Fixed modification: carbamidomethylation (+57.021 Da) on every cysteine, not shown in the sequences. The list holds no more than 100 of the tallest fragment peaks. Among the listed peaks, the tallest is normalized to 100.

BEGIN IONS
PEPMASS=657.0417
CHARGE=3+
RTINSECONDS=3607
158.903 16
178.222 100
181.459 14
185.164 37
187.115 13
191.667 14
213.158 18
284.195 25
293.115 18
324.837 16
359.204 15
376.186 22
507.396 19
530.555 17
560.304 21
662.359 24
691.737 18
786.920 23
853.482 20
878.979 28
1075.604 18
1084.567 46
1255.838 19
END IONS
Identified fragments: 1084.567 y11, 185.164 a2, 878.979 y17²⁺, 284.195 b3, 786.920 y15²⁺, 376.186 LFD internal, 213.158 b2, 359.204 y3
Candidates:
1) IVALFDLIGEASGKPVPSR (prob. 90%)
PTMs: none | Formula: C90H149N23O26 | Calculated monoisotopic mass: 1968.1044 Da | Cleavages seen: 5 of 18 | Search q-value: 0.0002 | Source protein: ATP-dependent protease La (LON) domain subfamily protein (MSMEG_0839, A0QQQ5) | Order not shown by the fragments: I1-V2, F5-I8, G9-V16, P17-R19

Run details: The biological material was derived from Mycolicibacterium smegmatis. Recorded for this sample: material: cells; genotype: wild type (untagged); time: stationary phase (24 h); medium: Middlebrook 7H9 with 0.2% glycerol and 0.05% Tween 80; extract: anti-FLAG immunoprecipitation eluate. Enzyme: trypsin. Acquisition: HCD on Orbitrap Fusion Lumos.